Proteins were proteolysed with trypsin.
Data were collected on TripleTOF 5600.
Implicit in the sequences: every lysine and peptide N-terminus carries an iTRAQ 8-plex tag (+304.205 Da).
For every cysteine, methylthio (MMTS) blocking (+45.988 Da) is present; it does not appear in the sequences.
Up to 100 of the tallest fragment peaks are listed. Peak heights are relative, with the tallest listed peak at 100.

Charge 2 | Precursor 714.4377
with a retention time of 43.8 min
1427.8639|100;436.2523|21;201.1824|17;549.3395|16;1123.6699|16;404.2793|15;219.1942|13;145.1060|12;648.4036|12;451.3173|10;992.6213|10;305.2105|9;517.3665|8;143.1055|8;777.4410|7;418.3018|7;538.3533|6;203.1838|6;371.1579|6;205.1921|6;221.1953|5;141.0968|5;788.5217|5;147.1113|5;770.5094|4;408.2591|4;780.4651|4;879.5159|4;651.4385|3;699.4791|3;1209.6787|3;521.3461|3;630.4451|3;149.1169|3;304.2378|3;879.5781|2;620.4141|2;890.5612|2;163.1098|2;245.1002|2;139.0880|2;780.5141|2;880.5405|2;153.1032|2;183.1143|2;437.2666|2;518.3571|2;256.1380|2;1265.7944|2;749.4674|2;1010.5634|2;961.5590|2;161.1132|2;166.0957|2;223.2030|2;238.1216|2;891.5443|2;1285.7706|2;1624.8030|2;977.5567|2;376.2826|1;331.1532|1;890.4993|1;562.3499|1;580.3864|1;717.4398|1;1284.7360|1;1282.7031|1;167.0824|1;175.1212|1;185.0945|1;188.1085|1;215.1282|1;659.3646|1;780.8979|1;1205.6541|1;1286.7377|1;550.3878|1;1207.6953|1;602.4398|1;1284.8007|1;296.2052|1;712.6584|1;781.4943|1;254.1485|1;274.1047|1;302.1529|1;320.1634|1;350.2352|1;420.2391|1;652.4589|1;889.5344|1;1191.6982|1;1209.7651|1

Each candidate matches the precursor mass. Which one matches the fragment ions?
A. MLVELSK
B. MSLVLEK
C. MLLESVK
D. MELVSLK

Best fit: A
b and y ions matched: 10 for A, 4 for B, 6 for C and 6 for D.

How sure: 0.98
Assignments: [(451.3173, "y1"), (538.3533, "y2"), (651.4385, "y3"), (780.4651, "y4"), (992.6213, "y6"), (436.2523, "b1"), (549.3395, "b2"), (648.4036, "b3"), (777.4410, "b4"), (977.5567, "b6"), (408.2591, "a1"), (521.3461, "a2"), (620.4141, "a3"), (1427.8639, "precursor"), (305.2105, "cleaved tag")]